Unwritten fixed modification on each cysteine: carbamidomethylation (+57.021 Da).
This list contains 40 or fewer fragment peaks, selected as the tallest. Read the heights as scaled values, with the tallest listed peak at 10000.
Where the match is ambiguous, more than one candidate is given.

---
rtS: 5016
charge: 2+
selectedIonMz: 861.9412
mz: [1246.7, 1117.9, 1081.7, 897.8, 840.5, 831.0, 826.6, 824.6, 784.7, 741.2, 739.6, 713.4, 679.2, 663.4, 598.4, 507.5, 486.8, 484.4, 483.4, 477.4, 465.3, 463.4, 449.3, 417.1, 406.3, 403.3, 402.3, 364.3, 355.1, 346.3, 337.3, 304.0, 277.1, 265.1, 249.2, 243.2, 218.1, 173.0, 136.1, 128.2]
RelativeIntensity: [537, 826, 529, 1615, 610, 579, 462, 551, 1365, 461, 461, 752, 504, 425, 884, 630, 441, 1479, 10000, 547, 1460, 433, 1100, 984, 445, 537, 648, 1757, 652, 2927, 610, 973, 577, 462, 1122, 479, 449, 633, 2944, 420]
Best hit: VTYLEGYLWDPPAAK - firm, 99%
Modifications: none | Calculated monoisotopic mass: 1721.8665 Da | Precursor error: +0.8 ppm | Explained intensity: 67% | Protein's organism: Methylorubrum extorquens | Measured neutral mass: 1721.868 Da | Order taken from the database: V1-Y3, P11-A13, A14-K15
Assignments:
y2+ +AK 218.1
y5+ +PPA 483.4
y6+ +D 598.4
y7+ +W 784.7
y8+ +L 897.8
y10+ +GY 1117.9
y11+ +E 1246.7
b3+ +VTY 364.3
b4+ +L 477.4
b6+ +EG 663.4
b7+ +Y 826.6
y5-H2O+ 465.3
b3-H2O+ 346.3
a4+ or y8++ 449.3
imm(Y) 136.1
y5+ isotope 484.4

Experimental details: This sample is of Methylorubrum extorquens PA1 origin. The sample: strain: PA1; material: bacterial cells. Protease used: trypsin. Mass spectrometer: Orbitrap Fusion. Fragmentation method: HCD. MS2 resolution: low (0.5 m/z tolerance).